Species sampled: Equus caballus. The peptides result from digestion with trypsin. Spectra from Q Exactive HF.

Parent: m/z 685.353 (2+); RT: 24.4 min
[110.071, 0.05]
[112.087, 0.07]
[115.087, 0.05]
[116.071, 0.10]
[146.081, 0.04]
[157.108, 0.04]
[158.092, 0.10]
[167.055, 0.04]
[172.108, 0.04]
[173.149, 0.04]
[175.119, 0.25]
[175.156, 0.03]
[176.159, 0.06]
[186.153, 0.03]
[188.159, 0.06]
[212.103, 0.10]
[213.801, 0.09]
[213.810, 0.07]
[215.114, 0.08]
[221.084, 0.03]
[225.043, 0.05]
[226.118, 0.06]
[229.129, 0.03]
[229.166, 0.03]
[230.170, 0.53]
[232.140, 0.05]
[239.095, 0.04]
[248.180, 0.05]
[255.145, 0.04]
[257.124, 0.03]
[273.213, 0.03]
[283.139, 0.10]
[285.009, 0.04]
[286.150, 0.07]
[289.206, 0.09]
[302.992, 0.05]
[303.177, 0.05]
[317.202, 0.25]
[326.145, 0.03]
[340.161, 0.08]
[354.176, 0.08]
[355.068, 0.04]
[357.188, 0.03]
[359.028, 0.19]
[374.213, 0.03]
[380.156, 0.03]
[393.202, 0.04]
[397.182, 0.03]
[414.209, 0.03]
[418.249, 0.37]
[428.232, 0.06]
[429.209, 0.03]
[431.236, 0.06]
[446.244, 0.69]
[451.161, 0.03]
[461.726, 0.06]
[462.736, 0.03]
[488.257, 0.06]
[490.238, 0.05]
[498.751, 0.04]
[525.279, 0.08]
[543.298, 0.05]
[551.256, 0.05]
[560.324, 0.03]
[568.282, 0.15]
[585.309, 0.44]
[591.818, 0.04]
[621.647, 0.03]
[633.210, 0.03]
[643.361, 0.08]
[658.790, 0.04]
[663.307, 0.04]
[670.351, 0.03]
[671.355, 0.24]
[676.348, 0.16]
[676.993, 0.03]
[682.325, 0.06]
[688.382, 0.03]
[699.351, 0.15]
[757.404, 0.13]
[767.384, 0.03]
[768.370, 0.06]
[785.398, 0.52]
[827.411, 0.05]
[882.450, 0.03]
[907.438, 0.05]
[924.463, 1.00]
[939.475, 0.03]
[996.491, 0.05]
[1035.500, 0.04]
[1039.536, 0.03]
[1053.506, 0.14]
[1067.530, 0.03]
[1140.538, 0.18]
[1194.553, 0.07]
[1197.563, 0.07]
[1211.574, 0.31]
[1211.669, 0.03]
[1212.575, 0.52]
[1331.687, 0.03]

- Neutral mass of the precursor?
  The expression (m/z − 1.00728) × 2 evaluates to 1368.691 Da.

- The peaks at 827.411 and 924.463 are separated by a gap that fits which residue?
  Gap: 97.052 | Match: proline (P) | Residue mass: 97.053

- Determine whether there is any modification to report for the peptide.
  Yes, specifically a TMT 6/10/11-plex tag on the N-terminus.

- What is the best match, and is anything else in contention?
  [+229.1629]-SEPQNPGGAAGR
Conf.: 0.99
Runners-up: nothing close

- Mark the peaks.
  112.087 immonium R-NH3 | 157.108 y1-H2O | 158.092 y1-NH3 | 175.119 y1 | 212.103 int. NP | 215.114 y2-NH3 | 226.118 int. PQ | 230.170 intact tag | 232.140 y2 | 257.124 int. GGAA | 283.139 int. PGGA | 286.150 y3-NH3 | 289.206 a1 | 303.177 y3 | 317.202 b1 | 326.145 int. NPGG | 340.161 int. PQN | 354.176 int. PGGAA | 357.188 y4-NH3 | 374.213 y4 | 397.182 int. QNPG | 414.209 y9++ | 418.249 a2 | 428.232 b2-H2O | 431.236 y5 | 446.244 b2 | 462.736 y10++ | 488.257 y6 | 543.298 b3 | 551.256 int. PQNPGG | 568.282 y7-NH3 | 585.309 y7 | 643.361 a4 | 671.355 b4 | 676.348 prec-H2O++ | 682.325 y8-NH3 | 699.351 y8 | 757.404 a5 | 767.384 b5-H2O | 768.370 b5-NH3 | 785.398 b5 | 827.411 y9 | 882.450 b6 | 907.438 y10-NH3 | 924.463 y10 | 939.475 b7 | 996.491 b8 | 1035.500 y11-H2O | 1039.536 a9 | 1053.506 y11 | 1067.530 b9

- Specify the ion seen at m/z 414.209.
  That's y9++ at m/z 414.209, in other words the last 9 residues (QNPGGAAGR), charge 2+.

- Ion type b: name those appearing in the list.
  b1, b2, b3, b4, b5, b6, b7, b8 and b9.

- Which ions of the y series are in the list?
  y1, y2, y3, y4, y5, y6, y7, y8, y9, y10 and y11.

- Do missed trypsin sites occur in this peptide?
  Missed cleavages: none.